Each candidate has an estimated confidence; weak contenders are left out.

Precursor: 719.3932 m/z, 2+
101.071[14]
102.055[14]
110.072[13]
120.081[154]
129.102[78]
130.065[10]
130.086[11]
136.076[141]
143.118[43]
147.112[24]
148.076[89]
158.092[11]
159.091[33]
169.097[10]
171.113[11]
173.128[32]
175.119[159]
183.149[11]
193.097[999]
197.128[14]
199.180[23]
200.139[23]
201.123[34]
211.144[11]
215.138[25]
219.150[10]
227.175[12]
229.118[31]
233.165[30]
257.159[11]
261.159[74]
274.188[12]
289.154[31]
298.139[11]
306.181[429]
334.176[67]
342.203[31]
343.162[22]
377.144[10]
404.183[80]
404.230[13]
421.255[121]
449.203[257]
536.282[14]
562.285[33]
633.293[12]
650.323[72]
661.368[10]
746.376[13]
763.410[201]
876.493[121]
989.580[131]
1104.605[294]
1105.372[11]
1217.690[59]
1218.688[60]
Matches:
- [Carbamidomethyl]-YLDLILNDFVR 0.90
Modified residues: carbamidomethylation on the N-terminus
Formula: C67H104N16O19
Mass error: +3.8 ppm
Intensity explained: 83%
Backbone bonds with an ion: 10 of 10
Taxon: Homo sapiens
Interpreted peaks:
175.119: y1
274.188: y2
421.255: y3
536.282: y4
650.323: y5
763.410: y6
876.493: y7
989.580: y8
1104.605: y9
1217.690: y10
334.176: b2
449.203: b3
562.285: b4
158.092: y1-17
257.159: y2-17
404.230: y3-17
746.376: y6-17
193.097: a1
306.181: a2
199.180: internal LI-28
201.123: internal LD-28
227.175: internal LI
229.118: internal LD
342.203: internal LDL
343.162: internal LND
377.144: internal NDF
120.081: immonium F
136.076: immonium Y
1218.688: y10 M+1

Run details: Organism(s): Homo sapiens. The sample: strain: VM-CUB-1; material: cultured cells; genotype: empty vector control; health: urothelial carcinoma; medium: DMEM GlutaMAX with 10% fetal calf serum. The digest was prepared with trypsin. Spectra were acquired by HCD fragmentation; the instrument was Q Exactive.